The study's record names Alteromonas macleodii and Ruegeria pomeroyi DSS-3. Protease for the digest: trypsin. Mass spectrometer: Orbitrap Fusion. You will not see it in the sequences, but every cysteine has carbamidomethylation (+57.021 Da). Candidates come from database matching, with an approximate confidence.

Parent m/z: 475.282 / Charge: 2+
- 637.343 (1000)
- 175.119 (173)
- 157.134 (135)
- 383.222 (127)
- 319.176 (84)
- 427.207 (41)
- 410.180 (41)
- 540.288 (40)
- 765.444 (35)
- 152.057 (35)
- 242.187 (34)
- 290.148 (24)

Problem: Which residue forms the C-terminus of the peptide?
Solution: Arginine, R.

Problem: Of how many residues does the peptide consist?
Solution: The peptide is 8 residues long.

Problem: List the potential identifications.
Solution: ALKPLHDR
Certainty: 99%
Not ruled out: none

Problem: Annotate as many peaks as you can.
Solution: y(1) (175.119); y(2) (290.148); y(3) (427.207); y(4) (540.288); y(5) (637.343); y(5)++ (319.176); y(6) (765.444); y(6)++ (383.222); y(3)-NH3 (410.180); a(2) (157.134); internal LK (242.187)

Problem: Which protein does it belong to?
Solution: Co-chaperonin GroES (groES, Q5LV16, Ruegeria pomeroyi), residues 2 to 9; it is shared, with other genes numbering 1.

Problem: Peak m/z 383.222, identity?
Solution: The peak at m/z 383.222 is y(6)++: the last 6 residues (KPLHDR), charge 2+.

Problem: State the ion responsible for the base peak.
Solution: m/z 637.343 = y(5); the last 5 residues (PLHDR), charge 1+.

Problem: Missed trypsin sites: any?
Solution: None present.